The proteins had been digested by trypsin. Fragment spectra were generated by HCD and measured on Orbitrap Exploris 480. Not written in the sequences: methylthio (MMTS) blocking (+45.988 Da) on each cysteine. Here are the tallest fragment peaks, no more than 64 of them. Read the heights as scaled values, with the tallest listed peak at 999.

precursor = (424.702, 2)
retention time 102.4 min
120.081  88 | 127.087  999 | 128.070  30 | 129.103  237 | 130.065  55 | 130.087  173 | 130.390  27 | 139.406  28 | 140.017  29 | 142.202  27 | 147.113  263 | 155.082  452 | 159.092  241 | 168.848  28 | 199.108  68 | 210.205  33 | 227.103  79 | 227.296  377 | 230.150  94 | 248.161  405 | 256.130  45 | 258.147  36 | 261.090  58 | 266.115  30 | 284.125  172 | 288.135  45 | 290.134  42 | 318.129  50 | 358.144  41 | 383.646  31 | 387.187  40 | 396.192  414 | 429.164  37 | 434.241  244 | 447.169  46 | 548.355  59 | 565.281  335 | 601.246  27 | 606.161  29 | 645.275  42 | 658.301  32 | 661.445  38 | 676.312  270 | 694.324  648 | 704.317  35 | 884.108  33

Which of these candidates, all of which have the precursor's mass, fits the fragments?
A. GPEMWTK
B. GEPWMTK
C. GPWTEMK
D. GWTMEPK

Choose A, GPEMWTK.

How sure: 99%
Ions assigned: y1 (147.11), y2 (248.16), y3 (434.24), y4 (565.28), y5 (694.32), y6²⁺ (396.19), b2 (155.08), b3 (284.13), b5 (601.25), y1-H2O (129.10), y1-NH3 (130.09), y2-H2O (230.15), y5-H2O (676.31), y6-H2O²⁺ (387.19), b3-H2O (266.12), a2 (127.09), a3 (256.13), int(PE-CO) (199.11), int(PE) (227.10), int(EM) (261.09), int(WT) (288.14), int(MW-CO) (290.13), int(MW) (318.13), int(PEM) (358.14), int(EMW) (447.17), int(PEMWT) (645.28), Imm-W (159.09)